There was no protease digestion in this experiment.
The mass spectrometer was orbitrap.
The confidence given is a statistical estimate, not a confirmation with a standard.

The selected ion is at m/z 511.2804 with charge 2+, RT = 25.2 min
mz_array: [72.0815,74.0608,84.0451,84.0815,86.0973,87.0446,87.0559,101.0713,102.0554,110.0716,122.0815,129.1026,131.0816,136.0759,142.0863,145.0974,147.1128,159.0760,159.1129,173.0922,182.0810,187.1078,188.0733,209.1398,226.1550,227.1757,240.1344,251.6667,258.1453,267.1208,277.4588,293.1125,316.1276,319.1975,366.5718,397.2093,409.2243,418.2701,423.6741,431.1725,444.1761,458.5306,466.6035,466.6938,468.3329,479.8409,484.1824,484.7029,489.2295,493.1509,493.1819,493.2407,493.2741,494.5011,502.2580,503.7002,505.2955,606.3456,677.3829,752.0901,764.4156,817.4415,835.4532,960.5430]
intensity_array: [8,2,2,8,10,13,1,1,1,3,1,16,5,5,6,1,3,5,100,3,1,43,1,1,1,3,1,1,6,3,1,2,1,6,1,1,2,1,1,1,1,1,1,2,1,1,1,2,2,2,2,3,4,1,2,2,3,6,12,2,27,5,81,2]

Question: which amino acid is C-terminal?
K, that is, lysine.

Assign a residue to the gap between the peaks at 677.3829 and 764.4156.
Observed 87.0327, residue mass 87.0320, matched to serine (S).

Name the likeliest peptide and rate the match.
{"SVASATSVATK": "high, 99%"}

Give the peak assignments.
  159.1129 a2
  835.4532 y9
  187.1078 b2
  764.4156 y8
  129.1026 y1-H2O
  677.3829 y7
  72.0815 imm V
  84.0815 imm K-NH3
  258.1453 b3
  606.3456 y6
  319.1975 y3
  131.0816 int(AS-CO)
  817.4415 y9-H2O
  159.0760 int(AS)
  147.1128 y1
  505.2955 y5
  173.0922 int(AT)
  74.0608 imm T
  409.2243 y9-H2O 2+
  240.1344 b3-H2O
  418.2701 y4
  145.0974 int(AT-CO)

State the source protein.
Ornithine aminotransferase, mitochondrial (OAT, P04181), residues 21 to 31.

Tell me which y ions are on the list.
y1, y3, y4, y5, y6, y7, y8 and y9.

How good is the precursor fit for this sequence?
Computed m/z 511.2798, giving +1.1 ppm error.